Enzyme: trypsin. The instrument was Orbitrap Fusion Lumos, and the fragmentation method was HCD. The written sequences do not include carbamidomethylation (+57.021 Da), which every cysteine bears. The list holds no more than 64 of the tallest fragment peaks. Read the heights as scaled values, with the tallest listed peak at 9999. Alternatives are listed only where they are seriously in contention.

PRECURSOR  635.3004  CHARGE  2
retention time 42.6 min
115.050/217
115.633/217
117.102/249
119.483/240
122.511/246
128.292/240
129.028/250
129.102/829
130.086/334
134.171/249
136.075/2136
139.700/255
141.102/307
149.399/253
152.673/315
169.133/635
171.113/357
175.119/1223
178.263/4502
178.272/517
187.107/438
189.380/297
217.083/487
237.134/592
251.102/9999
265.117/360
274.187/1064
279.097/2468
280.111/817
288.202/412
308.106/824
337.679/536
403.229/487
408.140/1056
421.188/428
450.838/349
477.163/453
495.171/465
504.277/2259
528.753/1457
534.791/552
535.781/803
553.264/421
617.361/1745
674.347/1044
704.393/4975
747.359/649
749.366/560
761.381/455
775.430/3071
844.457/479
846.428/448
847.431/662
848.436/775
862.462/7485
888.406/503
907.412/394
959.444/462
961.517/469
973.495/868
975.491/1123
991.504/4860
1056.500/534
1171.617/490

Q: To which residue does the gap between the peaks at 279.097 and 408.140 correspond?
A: The peaks are 129.043 apart, matching glutamate (E) with residue mass 129.043.

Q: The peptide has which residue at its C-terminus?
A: It is arginine (R).

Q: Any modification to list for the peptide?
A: No.

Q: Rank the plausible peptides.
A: DYESASLTEVR
How sure: 99%

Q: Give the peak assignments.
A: 251.102 (a2+) | 862.462 (y8+) | 704.393 (y6+) | 991.504 (y9+) | 775.430 (y7+) | 279.097 (b2+) | 504.277 (y4+) | 136.075 (imm. Y) | 617.361 (y5+) | 175.119 (y1+) | 274.187 (y2+) | 408.140 (b3+) | 973.495 (y9-H2O+) | 403.229 (y3+) | 217.083 (internal-ES) | 844.457 (y8-H2O+) | 495.171 (b4+) | 477.163 (b4-H2O+)